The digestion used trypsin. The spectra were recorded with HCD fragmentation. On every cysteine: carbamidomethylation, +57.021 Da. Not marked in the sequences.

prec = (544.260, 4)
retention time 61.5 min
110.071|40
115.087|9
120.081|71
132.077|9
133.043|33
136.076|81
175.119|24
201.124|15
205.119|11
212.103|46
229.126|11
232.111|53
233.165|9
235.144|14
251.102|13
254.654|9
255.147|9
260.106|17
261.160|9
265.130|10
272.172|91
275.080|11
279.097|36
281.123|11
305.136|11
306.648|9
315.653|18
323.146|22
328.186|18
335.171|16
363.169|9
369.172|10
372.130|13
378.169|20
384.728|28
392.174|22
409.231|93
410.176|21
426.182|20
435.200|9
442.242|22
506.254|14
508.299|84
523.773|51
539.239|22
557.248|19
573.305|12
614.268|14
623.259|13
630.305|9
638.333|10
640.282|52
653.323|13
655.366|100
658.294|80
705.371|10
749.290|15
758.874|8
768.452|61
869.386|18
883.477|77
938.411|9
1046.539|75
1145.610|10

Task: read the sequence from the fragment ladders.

In neutral form, the 4+ precursor at m/z 544.260 has a mass of 2173.011 Da.

y ions: C-terminus first, starting mass water plus a proton (19.018):
y1 175.119: +156.101 = R
y2 272.172: +97.053 = P
y3 409.231: +137.059 = H
y4 508.299: +99.068 = V
y5 655.366: +147.067 = F
y6 768.452: +113.086 = L/I
y7 883.477: +115.025 = D
y8 1046.539: +163.062 = Y
y9 1145.610: +99.071 = V
Last y ion to whole peptide (MH+): 1028.41 = an unread stretch

Reading the b ions from the N-terminus, with a proton (1.007) as the start:
b(n) 323.146: +322.139 = an unread stretch
b(n) 410.176: +87.030 = S
b(n) 557.248: +147.072 = F
b(n) 658.294: +101.046 = T
b(n) 869.386: +211.092 = perhaps N + P (order unknown)

Given the precursor mass, the b ion at 869.386 and the y ion at 1145.610 break bonds that are 160.03 apart: C(+57.02)

Partial sequence: {322.139}SFT{211.092}CVYDLFVHPR. Any L could be I.

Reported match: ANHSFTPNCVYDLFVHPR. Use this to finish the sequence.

322.139: ANH, 322.139 by calculation
211.092: PN, 211.096 by calculation
Calculated mass 2173.016 Da; observed 2173.011 Da.

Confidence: near certain, 99%
Ion assignments: 110.07 is imm(H), 120.08 is imm(F), 133.04 is imm(C(cam)), 136.08 is imm(Y), 175.12 is y1, 205.12 is y3^2+, 212.10 is internal-PN, 232.11 is internal-CV-CO, 233.17 is internal-LF-CO, 251.10 is internal-YD-CO, 254.65 is y4^2+, 255.15 is y2-NH3, 260.11 is internal-CV, 261.16 is internal-LF, 272.17 is y2, 275.08 is internal-NC, 279.10 is internal-YD, 305.14 is b3-H2O, 323.15 is b3, 328.19 is y5^2+, 369.17 is b7-H2O^2+, 378.17 is internal-VYD, 384.73 is y6^2+, 409.23 is y3, 410.18 is b4, 435.20 is b8^2+, 442.24 is y7^2+, 506.25 is y12^3+, 508.30 is y4, 523.77 is y8^2+, 539.24 is b5-H2O, 557.25 is b5, 573.31 is y9^2+, 638.33 is y5-NH3, 640.28 is b6-H2O, 653.32 is y10^2+, 655.37 is y5, 658.29 is b6, 749.29 is internal-PNCVYD, 758.87 is y12^2+, 768.45 is y6, 869.39 is b8, 883.48 is y7, 1046.54 is y8, 1145.61 is y9